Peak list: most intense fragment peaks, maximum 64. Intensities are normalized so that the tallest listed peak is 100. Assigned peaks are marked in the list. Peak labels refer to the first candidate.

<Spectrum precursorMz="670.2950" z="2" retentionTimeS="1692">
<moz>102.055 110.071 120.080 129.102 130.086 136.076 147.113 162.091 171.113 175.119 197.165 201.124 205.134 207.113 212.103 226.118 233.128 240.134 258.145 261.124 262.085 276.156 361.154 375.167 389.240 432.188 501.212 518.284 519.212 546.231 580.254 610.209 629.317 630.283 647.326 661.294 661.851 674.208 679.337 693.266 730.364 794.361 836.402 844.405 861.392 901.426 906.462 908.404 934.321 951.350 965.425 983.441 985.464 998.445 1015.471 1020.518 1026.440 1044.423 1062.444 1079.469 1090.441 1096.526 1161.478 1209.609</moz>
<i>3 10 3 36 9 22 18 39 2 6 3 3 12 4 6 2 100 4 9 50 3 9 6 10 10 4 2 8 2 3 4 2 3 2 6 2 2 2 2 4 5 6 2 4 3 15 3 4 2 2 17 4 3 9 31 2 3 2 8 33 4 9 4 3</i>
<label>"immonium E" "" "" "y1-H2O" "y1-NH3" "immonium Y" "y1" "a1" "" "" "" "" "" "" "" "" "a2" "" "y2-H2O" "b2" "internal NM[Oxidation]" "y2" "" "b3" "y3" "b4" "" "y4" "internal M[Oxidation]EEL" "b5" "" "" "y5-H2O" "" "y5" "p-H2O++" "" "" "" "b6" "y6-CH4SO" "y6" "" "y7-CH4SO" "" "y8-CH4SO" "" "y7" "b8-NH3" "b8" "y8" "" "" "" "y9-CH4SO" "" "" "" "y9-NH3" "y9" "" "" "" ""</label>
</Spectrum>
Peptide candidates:
1. [Delta:H(2)C(2)]-YANGNM[Oxidation]EELEK [85%]
Modified residues: an acetaldehyde adduct on the N-terminus and oxidation on M6 | Precursor error: -0.5 ppm | Intensity explained: 79% | Backbone bonds with an ion: 9 of 10 | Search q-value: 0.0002 | Taxon: Prevotella intermedia | Observed mass: 1338.575 Da | Residues whose order the peaks leave open: Y1-A2

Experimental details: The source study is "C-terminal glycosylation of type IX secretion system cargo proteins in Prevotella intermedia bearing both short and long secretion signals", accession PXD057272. Organism of origin: Prevotella intermedia ATCC 25611 = DSM 20706. Sample details: strain: ATCC 25611; medium: brain-heart infusion and tryptic soy broth with hemin, vitamin K and cysteine; time: 24 h growth. The protease used was trypsin. MS/MS acquired on Orbitrap Fusion Lumos.